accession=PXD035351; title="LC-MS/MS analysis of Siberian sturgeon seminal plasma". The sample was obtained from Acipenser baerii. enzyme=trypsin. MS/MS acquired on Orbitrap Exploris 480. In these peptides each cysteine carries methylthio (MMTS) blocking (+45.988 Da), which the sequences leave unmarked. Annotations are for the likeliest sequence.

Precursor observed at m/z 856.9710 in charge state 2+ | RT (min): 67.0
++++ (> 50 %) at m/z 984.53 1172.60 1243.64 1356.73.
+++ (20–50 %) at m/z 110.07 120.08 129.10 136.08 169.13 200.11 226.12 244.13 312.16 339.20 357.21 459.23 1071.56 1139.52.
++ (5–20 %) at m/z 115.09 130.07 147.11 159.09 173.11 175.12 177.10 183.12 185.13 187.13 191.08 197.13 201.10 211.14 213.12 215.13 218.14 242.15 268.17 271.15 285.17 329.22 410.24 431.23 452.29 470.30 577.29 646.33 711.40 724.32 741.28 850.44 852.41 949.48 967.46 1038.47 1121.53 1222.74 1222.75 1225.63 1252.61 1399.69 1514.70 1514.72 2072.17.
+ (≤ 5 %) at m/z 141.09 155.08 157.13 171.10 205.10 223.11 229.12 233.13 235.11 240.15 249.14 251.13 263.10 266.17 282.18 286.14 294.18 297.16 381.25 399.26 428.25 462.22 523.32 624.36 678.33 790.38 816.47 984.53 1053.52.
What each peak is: 175.12 is y1 +R; 646.33 is y5; 984.53 is y9; 1071.56 is y10 +S; 1172.60 is y11 +T; 1243.64 is y12 +A; 1356.73 is y13 +I; 244.13 is b3 +AAT; 357.21 is b4 +I; 470.30 is b5 +I; 1225.63 is y12-H2O; 226.12 is b3-H2O; 339.20 is b4-H2O; 452.29 is b5-H2O; 523.32 is b6-H2O; 115.09 is a2; 329.22 is a4; 155.08 is internal-PG; 157.13 is internal-IA-CO; 185.13 is internal-IA; 229.12 is internal-LD; 399.26 is internal-ATII; 159.09 is immonium W
Peptide call: AATIIATSPGALWGLDR (99%)
Mods: none
Calculated monoisotopic mass: 1711.9257 Da
Precursor mass error: +1.0 ppm
Explained intensity: 47%
Bond coverage: 8 of 16
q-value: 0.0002
Observed mass: 1711.927 Da